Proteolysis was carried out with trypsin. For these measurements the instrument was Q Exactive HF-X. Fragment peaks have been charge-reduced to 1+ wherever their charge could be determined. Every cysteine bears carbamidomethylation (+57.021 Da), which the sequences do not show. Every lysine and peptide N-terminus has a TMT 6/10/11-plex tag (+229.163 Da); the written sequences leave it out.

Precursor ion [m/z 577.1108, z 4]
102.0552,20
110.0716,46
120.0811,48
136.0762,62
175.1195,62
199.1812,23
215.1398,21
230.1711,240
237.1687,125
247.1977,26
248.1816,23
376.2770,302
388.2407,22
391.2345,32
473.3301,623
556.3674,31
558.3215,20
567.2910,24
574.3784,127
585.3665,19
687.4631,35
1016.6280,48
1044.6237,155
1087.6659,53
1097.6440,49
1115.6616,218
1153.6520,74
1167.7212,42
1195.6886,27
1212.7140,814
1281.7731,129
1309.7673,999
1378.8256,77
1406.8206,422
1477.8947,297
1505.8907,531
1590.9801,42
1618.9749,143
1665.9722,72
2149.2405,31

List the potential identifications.
RGDKEAPPPVLLTPK, 0.99

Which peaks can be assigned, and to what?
{"102.0552": "imm E", "215.1398": "int LT", "230.1711": "tag ion", "237.1687": "y(2)²⁺", "376.2770": "y(1)", "391.2345": "int PPPV", "473.3301": "y(2)", "556.3674": "y(3)-H2O", "558.3215": "b(3)", "574.3784": "y(3)", "687.4631": "y(4)", "1016.6280": "a(5)", "1044.6237": "b(5)", "1087.6659": "a(6)", "1097.6440": "b(6)-H2O", "1115.6616": "b(6)", "1195.6886": "b(7)-NH3", "1212.7140": "b(7)", "1281.7731": "a(8)", "1309.7673": "b(8)", "1378.8256": "a(9)", "1406.8206": "b(9)", "1477.8947": "a(10)", "1505.8907": "b(10)", "1590.9801": "a(11)", "1618.9749": "b(11)"}

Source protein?
Protein PRRC2A (PRRC2A, P48634), residues 1335 to 1349.